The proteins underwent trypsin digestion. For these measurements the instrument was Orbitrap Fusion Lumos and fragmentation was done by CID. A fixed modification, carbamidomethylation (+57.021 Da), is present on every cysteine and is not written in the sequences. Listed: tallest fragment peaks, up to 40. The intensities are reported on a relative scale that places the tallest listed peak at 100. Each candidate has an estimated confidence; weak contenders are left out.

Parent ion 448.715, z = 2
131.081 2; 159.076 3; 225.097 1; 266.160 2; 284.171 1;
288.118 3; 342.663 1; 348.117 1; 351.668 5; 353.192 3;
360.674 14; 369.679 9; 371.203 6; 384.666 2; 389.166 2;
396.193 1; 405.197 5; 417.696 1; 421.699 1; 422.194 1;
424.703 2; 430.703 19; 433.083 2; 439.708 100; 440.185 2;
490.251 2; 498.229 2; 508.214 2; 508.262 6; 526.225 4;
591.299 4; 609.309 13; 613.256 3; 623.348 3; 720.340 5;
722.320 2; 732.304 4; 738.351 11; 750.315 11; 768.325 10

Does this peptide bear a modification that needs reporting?
No, nothing to report.

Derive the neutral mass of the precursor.
Mass (neutral) 895.415 Da, computed as (m/z − 1.00728) × 2.

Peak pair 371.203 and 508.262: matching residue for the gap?
The distance between the peaks is 137.059, which fits the residue mass of histidine (H), 137.059.

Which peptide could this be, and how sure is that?
SAETHSHK, 99%

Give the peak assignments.
a2 (131.081) | b2 (159.076) | internal HS (225.097) | y2-18 (266.160) | y2 (284.171) | b3 (288.118) | y3-18 (353.192) | y6-18^2 (360.674) | y6^2 (369.679) | y3 (371.203) | b4 (389.166) | y7-18^2 (396.193) | y7^2 (405.197) | p-18^2 (439.708) | y4-18 (490.251) | a5 (498.229) | b5-18 (508.214) | y4 (508.262) | b5 (526.225) | y5-18 (591.299) | y5 (609.309) | b6 (613.256) | y6-18 (720.340) | a7 (722.320) | b7-18 (732.304) | y6 (738.351) | b7 (750.315)

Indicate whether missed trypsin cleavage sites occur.
It has none.